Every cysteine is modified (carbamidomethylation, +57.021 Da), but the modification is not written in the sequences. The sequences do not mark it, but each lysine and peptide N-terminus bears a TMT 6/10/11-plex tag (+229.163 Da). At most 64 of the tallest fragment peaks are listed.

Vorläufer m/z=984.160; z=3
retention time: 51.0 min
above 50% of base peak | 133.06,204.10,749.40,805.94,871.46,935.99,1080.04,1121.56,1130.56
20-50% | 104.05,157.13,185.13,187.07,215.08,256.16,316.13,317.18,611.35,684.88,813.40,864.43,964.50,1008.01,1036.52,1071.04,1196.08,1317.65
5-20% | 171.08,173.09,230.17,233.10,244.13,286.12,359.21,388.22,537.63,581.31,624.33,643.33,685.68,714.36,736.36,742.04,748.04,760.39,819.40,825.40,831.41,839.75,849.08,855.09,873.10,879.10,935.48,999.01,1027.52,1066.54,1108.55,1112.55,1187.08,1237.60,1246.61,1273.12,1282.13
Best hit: EYNLDKFELMEGSGSTMTAALAN
Assignment confidence: confident, 99%
Close rivals: none close
Modified residues: only the fixed ones | Molecular formula: C122[13C]8H206N28[15N]2O43S2 | Monoisotopic mass: 2949.4506 Da | Intensity explained: 80% | Backbone bonds with an ion: 19 of 22 | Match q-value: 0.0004 | Measured neutral mass: 2949.458 Da
What each peak is: 104.05 -> imm. M, 133.06 -> y1, 157.13 -> int AL-CO, 173.09 -> int TA, 185.13 -> int AL, 187.07 -> y2-NH3, 204.10 -> y2, 215.08 -> int TM-H2O, 230.17 -> intact tag, 233.10 -> int TM, 244.13 -> int TAA, 256.16 -> int AAL, 317.18 -> y3, 359.21 -> b1, 388.22 -> y4, 611.35 -> b6(2+), 684.88 -> b7(2+), 749.40 -> b4, 805.94 -> b9(2+), 864.43 -> b5, 871.46 -> b10(2+), 935.99 -> b11(2+), 964.50 -> b12(2+), 999.01 -> b13-H2O(2+), 1008.01 -> b13(2+), 1027.52 -> b14-H2O(2+), 1036.52 -> b14(2+), 1071.04 -> b15-H2O(2+), 1080.04 -> b15(2+), 1121.56 -> b16-H2O(2+), 1130.56 -> b16(2+), 1187.08 -> b17-H2O(2+), 1196.08 -> b17(2+), 1237.60 -> b18-H2O(2+), 1246.61 -> b18(2+), 1273.12 -> b19-H2O(2+), 1282.13 -> b19(2+), 1317.65 -> b20(2+)

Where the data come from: This sample is of Oceanidesulfovibrio marinus origin. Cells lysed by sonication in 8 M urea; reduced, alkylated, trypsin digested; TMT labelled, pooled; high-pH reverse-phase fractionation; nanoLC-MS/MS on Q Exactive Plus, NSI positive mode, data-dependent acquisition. The sample: run type: fraction series; strain: CS1; material: cells. The protease here was trypsin. Fragmentation: HCD; instrument: Q Exactive Plus.